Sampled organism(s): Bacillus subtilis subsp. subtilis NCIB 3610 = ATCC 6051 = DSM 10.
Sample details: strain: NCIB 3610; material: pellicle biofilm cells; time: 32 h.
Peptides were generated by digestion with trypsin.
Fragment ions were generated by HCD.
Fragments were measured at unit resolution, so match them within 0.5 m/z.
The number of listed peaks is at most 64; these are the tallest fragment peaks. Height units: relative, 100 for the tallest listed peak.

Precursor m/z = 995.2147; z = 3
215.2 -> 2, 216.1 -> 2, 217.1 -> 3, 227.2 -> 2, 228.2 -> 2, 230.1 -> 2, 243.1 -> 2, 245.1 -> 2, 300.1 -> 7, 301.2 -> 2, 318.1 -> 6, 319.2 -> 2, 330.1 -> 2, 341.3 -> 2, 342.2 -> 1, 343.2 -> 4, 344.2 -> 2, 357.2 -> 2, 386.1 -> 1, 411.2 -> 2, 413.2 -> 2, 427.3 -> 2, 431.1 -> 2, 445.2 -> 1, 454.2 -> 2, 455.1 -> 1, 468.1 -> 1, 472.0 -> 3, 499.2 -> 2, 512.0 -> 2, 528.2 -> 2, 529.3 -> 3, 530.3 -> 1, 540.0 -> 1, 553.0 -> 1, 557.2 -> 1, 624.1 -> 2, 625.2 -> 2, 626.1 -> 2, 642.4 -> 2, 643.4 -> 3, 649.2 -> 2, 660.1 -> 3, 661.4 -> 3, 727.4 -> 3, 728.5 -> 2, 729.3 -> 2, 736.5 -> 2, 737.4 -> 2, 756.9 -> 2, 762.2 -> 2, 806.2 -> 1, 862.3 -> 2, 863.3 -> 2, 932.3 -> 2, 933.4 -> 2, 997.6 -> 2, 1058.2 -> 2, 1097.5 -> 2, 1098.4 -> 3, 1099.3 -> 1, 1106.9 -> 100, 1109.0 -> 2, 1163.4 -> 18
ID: TSELNDIPENFIVRPYVPQLEILKR
P(correct): 90%
Molecular formula: C136H219N35O40; Monoisotopic mass: 2982.6179 Da; Precursor error: +1.5 ppm; Intensity explained: 58%; Bond coverage: 6 of 24; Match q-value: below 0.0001; Measured neutral mass: 2982.622 Da; Residues whose order the peaks leave open: T1-E3, N5-D6, I7-Q19, I22-R25
Peak identities:
m/z 300.1: b3-H2O
m/z 318.1: b3
m/z 413.2: b4-H2O
m/z 431.1: b4
m/z 528.2: b5-NH3
m/z 529.3: y4
m/z 660.1: b6
m/z 1106.9: b19++
m/z 1163.4: b20++